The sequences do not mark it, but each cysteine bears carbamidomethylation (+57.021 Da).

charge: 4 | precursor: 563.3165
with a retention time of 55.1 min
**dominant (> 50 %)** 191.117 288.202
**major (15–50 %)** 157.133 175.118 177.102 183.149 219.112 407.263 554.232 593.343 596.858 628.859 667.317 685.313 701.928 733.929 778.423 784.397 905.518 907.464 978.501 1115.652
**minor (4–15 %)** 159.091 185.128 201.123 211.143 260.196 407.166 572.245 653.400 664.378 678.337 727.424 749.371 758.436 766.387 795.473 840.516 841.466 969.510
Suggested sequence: EGTHFLVPIIQRPVIM(+15.99)DIR - uncertain or EGTHFIVPIIQRPVIM(+15.99)DIR - uncertain
Leucine and isoleucine cannot be told apart here.
Precursor neutral mass: 2249.237 Da
Peaks accounted for (best match): y1+ (175.12), y2+ (288.20), y10++ (628.86), y12++ (733.93), b5+ (572.25), b7+ (784.40), y7-CH4SO+ (795.47), y10-CH4SO++ (596.86), y12-CH4SO++ (701.93), b4-H2O+ (407.17), b5-H2O+ (554.23), b6-H2O+ (667.32), b7-H2O+ (766.39)

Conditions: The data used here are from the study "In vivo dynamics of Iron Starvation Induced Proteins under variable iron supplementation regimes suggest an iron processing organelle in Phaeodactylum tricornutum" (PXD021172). The sample comes from Phaeodactylum tricornutum. Experimental condition: material: cells. Digestion of the proteins employed trypsin. MS instrument: Q Exactive Plus.